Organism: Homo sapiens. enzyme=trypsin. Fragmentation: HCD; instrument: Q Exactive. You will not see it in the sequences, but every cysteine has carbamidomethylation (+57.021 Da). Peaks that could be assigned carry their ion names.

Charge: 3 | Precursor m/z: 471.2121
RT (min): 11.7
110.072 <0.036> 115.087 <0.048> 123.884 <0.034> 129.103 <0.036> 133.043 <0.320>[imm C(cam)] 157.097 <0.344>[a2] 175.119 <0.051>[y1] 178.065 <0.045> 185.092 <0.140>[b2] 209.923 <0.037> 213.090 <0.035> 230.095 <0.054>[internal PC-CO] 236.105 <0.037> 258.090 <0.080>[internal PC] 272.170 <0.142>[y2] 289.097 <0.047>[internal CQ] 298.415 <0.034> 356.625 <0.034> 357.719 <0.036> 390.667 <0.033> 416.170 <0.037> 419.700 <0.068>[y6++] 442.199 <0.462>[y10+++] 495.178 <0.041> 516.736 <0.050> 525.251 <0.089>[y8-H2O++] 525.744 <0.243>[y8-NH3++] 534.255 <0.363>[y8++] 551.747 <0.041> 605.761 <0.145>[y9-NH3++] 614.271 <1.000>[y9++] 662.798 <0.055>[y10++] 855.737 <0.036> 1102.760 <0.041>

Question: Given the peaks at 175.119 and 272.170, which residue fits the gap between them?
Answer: Observed 97.051, residue mass 97.053, matched to proline (P).

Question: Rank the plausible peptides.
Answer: SPCQTSCYRPR
Confidence: 99%